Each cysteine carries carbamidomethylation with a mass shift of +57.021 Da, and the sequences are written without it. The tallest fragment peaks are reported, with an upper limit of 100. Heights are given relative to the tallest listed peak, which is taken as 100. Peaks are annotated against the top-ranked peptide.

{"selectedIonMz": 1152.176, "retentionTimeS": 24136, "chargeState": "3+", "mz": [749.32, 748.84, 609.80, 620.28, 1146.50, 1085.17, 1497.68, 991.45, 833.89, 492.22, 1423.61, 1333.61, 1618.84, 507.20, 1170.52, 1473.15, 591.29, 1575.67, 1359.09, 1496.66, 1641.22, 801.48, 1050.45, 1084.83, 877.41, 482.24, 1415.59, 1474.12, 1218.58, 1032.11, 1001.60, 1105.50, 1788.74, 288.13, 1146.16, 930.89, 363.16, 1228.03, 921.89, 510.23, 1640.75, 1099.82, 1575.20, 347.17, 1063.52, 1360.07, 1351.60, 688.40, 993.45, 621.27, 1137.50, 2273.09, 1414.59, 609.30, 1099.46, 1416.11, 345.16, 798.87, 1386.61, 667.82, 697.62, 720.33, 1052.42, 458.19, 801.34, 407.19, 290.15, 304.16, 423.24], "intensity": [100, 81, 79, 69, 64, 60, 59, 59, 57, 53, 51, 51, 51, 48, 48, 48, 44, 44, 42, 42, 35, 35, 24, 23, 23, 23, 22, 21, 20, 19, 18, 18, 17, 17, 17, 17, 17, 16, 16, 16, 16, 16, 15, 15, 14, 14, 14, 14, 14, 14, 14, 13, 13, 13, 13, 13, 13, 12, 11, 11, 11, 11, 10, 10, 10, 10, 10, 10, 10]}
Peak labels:
- b3-H2O, 288.13
- y2, 290.15
- internal GFV, 304.16
- b4-H2O, 345.16
- y3, 347.17
- b4, 363.16
- a5, 482.24
- b5-H2O, 492.22
- y4, 507.20
- b5, 510.23
- b6-H2O, 591.29
- b6, 609.30
- y10^2, 609.80
- y5, 620.28
- b7-H2O, 720.33
- y12^2, 748.84
- y6, 749.32
- y14^2, 833.89
- y7, 877.41
- b17-NH3^2, 921.89
- y8, 991.45
- y27^3, 1050.45
- y9, 1105.50
- p-H2O^3, 1146.16
- p-NH3^3, 1146.50
- y20^2, 1170.52
- y10, 1218.58
- y21^2, 1228.03
- y11, 1333.61
- y23^2, 1359.09
- y24-H2O^2, 1414.59
- y24^2, 1423.61
- y25^2, 1473.15
- y12, 1496.66
- y12 iso1, 1497.68
- y27^2, 1575.20
- b16, 1788.74
Possible identities:
#1 GTFGFVEFDDSRDAEDAVYDLNNKELCGDR (confidence 99%)
PTMs: only the fixed ones | Elemental formula: C147H216N40O55S | Cleavages seen: 19 of 29 | From protein: RRM domain-containing protein (TRIADDRAFT_63986, B3S0L3) | Location: 35-64 | Neutral mass: 3453.506 Da

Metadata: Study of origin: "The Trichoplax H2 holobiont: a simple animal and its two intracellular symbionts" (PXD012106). Organism(s): Trichoplax sp. H2. The peptides come from proteins digested with trypsin. The measurements used Q Exactive as the mass spectrometer and HCD for fragmentation.